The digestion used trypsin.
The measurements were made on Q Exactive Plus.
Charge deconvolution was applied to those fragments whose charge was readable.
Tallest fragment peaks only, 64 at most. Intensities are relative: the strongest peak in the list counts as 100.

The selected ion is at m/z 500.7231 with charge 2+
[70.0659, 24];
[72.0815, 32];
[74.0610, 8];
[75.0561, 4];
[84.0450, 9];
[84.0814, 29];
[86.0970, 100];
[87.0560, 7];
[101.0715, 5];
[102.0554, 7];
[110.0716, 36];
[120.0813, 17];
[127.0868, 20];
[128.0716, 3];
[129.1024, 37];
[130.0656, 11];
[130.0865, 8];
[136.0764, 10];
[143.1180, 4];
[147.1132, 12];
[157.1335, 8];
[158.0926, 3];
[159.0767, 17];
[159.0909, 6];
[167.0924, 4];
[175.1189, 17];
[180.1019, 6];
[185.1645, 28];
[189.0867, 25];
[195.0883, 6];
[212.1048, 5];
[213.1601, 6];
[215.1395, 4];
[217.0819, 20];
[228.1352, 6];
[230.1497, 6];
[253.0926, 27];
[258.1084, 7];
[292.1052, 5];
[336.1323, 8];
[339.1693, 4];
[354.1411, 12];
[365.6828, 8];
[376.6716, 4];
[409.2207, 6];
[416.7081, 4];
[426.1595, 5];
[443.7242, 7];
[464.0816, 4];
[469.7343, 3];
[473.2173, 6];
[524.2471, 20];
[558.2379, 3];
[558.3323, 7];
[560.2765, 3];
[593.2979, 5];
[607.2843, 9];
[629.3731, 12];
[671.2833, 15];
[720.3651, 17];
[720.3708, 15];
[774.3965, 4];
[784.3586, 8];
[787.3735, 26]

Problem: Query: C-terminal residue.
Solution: Arginine (R)

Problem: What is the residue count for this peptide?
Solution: Number of residues: 8.

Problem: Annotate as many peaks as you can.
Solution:
175.1189 → y1 +R
409.2207 → y3 +AY
524.2471 → y4 +D
671.2833 → y5 +M(+15.99)
784.3586 → y6 +L
217.0819 → b2 +SE
158.0926 → y1-NH3
607.2843 → y5-CH4SO
720.3708 → y6-CH4SO
189.0867 → a2
84.0450 → immonium E-H2O
86.0970 → immonium L/I
102.0554 → immonium E
136.0764 → immonium Y

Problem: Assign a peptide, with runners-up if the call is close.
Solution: SELM(+15.99)DAYR (very high, 99%)